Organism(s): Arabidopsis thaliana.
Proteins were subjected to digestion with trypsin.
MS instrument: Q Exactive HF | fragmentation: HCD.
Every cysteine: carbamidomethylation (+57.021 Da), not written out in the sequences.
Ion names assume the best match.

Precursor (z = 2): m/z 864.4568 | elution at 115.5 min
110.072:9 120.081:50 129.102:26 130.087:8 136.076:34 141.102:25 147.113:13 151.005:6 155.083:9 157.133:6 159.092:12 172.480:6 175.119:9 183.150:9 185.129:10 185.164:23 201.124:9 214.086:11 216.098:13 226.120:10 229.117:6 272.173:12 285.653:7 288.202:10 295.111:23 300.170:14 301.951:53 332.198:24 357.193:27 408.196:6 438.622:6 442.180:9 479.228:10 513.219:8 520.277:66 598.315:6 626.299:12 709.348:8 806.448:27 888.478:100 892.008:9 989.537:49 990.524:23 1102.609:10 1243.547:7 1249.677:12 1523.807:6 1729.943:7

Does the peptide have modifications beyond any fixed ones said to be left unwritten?
Yes. Modification entry: oxidation on M4.

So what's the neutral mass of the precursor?
(m/z − 1.00728) × 2 = 1726.899 Da.

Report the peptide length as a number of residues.
It contains 15 residues.

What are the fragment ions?
147.113 is y1 +K, 520.277 is y4 +PFE, 888.478 is y8, 989.537 is y9 +T, 1102.609 is y10 +L, 1249.677 is y11 +F, 185.129 is b2 +IA, 332.198 is b3 +F, 479.228 is b4 +M(+15.99), 626.299 is b5 +F, 129.102 is y1-18, 130.087 is y1-17, 157.133 is a2, 155.083 is int. PG, 295.111 is int. FM(+15.99), 408.196 is int. M(+15.99)FL, 442.180 is int. FM(+15.99)F, 513.219 is int. AFM(+15.99)F, 120.081 is imm F

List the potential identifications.
IAFM(+15.99)FLTPGTLPFEK, secure

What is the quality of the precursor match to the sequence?
Calculation gives m/z 864.4575, hence an error of -0.8 ppm.

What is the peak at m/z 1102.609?
m/z 1102.609 is identified as y10, representing the last 10 residues (LTPGTLPFEK), charge 1+.

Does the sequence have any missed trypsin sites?
Zero.